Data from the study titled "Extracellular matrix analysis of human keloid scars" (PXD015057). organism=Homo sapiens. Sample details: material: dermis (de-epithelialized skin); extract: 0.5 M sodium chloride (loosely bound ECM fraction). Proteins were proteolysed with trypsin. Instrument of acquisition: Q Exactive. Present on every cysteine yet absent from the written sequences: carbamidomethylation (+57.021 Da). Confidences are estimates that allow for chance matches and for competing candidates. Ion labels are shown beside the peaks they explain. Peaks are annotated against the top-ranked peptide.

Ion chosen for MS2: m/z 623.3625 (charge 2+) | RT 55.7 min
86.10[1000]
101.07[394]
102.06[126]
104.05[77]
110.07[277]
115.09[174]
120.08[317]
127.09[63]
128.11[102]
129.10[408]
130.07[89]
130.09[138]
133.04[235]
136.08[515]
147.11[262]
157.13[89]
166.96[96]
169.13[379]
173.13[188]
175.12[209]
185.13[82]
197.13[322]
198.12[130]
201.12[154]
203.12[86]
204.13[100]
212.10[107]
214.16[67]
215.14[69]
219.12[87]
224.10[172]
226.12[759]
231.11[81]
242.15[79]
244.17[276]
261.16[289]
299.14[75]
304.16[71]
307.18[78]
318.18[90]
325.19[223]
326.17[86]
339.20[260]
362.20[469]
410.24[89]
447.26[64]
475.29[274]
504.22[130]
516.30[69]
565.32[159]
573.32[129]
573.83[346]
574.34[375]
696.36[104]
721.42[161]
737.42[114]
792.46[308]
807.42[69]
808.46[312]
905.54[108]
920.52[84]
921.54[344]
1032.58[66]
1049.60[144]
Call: unidentified
Precursor neutral mass: 1244.710 Da